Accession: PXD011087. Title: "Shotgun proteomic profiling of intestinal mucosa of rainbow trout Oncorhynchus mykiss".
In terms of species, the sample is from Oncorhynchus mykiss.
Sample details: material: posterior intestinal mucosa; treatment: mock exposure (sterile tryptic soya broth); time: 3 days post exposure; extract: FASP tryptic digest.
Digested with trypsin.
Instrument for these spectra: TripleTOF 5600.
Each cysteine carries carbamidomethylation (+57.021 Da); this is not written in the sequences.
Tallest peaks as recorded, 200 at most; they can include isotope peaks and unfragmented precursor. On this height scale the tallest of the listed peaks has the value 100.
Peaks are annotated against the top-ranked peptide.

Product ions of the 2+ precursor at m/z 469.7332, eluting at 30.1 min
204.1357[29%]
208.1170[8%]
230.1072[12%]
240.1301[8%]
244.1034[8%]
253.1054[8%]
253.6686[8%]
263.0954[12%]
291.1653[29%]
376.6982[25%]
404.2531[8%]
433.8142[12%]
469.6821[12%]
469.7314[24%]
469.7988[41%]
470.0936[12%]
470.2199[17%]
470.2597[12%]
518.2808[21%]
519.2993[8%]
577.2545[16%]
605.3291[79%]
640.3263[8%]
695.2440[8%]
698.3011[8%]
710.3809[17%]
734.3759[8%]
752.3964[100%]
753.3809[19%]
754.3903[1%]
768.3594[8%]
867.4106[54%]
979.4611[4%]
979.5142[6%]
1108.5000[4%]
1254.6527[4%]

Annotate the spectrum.
y2	204.1357
y3	291.1653
y4	404.2531
y6	605.3291
y7	752.3964
y7^2	376.6982
y8	867.4106
y7-H2O	734.3759
precursor^2	469.7314

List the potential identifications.
ADFSNISGK (0.99)

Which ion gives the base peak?
The peak at m/z 752.3964 comes from y7, that is, the last 7 residues (FSNISGK), charge 1+.

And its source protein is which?
Serpin H1 (LOC110504077, A0A8C7UPG7), residues 322 to 330 (not unique: other genes encoding it, 1).

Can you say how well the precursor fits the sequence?
Calc. m/z 469.7325, error +1.4 ppm.